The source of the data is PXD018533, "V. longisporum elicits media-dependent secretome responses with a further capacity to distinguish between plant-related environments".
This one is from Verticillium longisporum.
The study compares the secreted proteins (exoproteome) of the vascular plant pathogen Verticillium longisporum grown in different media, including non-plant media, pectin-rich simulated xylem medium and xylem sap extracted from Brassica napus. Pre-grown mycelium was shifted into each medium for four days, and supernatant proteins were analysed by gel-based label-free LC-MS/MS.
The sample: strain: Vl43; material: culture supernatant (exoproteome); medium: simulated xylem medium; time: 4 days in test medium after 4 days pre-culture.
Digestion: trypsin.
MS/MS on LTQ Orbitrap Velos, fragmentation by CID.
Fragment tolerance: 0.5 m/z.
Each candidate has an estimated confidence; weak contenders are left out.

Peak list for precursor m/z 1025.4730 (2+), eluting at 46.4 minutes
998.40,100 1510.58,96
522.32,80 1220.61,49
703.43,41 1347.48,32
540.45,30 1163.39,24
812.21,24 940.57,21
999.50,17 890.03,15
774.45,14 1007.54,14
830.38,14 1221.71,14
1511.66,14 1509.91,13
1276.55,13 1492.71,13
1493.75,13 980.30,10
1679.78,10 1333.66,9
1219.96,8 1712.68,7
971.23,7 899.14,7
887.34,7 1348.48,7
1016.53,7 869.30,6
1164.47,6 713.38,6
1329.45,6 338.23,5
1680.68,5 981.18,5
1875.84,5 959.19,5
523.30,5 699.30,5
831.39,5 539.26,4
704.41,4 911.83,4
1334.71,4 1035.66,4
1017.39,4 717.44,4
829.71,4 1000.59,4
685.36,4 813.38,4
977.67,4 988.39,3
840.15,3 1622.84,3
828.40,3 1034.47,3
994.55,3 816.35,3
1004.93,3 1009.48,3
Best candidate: AVTVGEC[Carbamidomethyl]LGEPYAYW[Oxidation]YR - very likely, 90%
Modified residues: carbamidomethylation on C7 and oxidation on W15
Calculated monoisotopic mass: 2048.9302 Da
Share of listed intensity explained: 82%
Backbone bonds with an ion: 13 of 16
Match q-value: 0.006
Observed mass: 2048.931 Da
Residues the ladder does not order: A1-V2, E6-C7, P11-Y12
Ions assigned: b10-H2O (998.40) | b14 (1510.58) | y3-H2O (522.32) | y9 (1220.61) | y4 (703.43) | b13 (1347.48) | y3 (540.45) | y8 (1163.39) | y12^2+ or b8-H2O (812.21) | y15^2+ (940.57) | b10-H2O M+1 (999.50) | y14^2+ (890.03) | y5 (774.45) | b8 (830.38) | y9 M+1 (1221.71) | b14 M+1 (1511.66) | b12 (1276.55) | b14-H2O (1492.71) | y13 (1679.78) | y10 (1333.66) | b15 (1712.68) | b9 (887.34) | b13 M+1 (1348.48) | y8 M+1 (1164.47) | y2 (338.23) | y13 M+1 (1680.68) | b16 (1875.84) | b7-H2O (699.30) | b8 M+1 (831.39) | b6-H2O (539.26) | y4 M+1 (704.41) | y10 M+1 (1334.71) | b7 (717.44) | y4-H2O (685.36) | y12 (1622.84) | y7 (1034.47)